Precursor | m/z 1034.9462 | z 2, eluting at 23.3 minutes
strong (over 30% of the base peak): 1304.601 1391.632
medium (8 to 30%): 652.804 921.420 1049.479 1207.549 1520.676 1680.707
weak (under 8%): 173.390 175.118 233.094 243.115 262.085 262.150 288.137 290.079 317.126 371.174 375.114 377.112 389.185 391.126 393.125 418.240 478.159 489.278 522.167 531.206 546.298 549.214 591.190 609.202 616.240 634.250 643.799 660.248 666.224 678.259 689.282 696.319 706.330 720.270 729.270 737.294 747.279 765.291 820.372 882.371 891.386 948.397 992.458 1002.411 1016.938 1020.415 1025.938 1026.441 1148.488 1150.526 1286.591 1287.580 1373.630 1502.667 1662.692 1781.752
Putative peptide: GVMTC[Carbamidomethyl]ESPGTGATNC[Carbamidomethyl]GAGVSR
Confidence in the match: very high, 99%
Runners-up: none in contention
Modifications: carbamidomethylation on C5 and carbamidomethylation on C15; Formula: C79H133N27O32S3; Monoisotopic mass: 2067.8772 Da; Precursor error: +0.3 ppm; Share of listed intensity explained: 94%; Protein's organism: Ferrimicrobium acidiphilum; Neutral mass: 2067.878 Da; Peptide ends: one end was not made by the enzyme; Residues the ladder does not order: G1-M3, G18-V19
Peaks accounted for: y(1) (175.118); internal MT (233.094); internal TC[Carbamidomethyl] (262.085); y(2) (262.150); b(3) (288.137); internal C[Carbamidomethyl]E (290.079); b(4)-H2O (371.174); internal MTC[Carbamidomethyl]-H2O (375.114); internal C[Carbamidomethyl]ES (377.112); b(4) (389.185); internal TC[Carbamidomethyl]E (391.126); internal MTC[Carbamidomethyl] (393.125); y(4) (418.240); internal TC[Carbamidomethyl]ES (478.159); y(5) (489.278); internal MTC[Carbamidomethyl]E (522.167); b(5)-H2O (531.206); y(6) (546.298); b(5) (549.214); y(14)-H2O²⁺ (643.799); y(14)²⁺ (652.804); b(6)-H2O (660.248); b(6) (678.259); y(15)²⁺ (696.319); y(7) (706.330); a(7) (737.294); b(7)-H2O (747.279); b(7) (765.291); y(8) (820.372); y(18)-H2O²⁺ (882.371); y(18)²⁺ (891.386); y(9) (921.420); y(10) (992.458); b(10)-H2O (1002.411); b(10) (1020.415); prec-H2O²⁺ (1025.938); prec-NH3²⁺ (1026.441); y(11) (1049.479); y(12) (1150.526); y(13) (1207.549); y(14)-H2O (1286.591); y(14)-NH3 (1287.580); y(14) (1304.601); y(15)-H2O (1373.630); y(15) (1391.632); y(16)-H2O (1502.667); y(16) (1520.676); y(17)-H2O (1662.692); y(17) (1680.707); y(18) (1781.752)

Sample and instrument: Species: Ferrimicrobium acidiphilum DSM 19497. Sample conditions: run type: fraction series; strain: DSM 19497; material: cells; fraction: basic reverse phase fraction 05. Enzyme used for proteolysis: trypsin. Tandem mass spectra were obtained on Orbitrap Fusion by means of HCD fragmentation.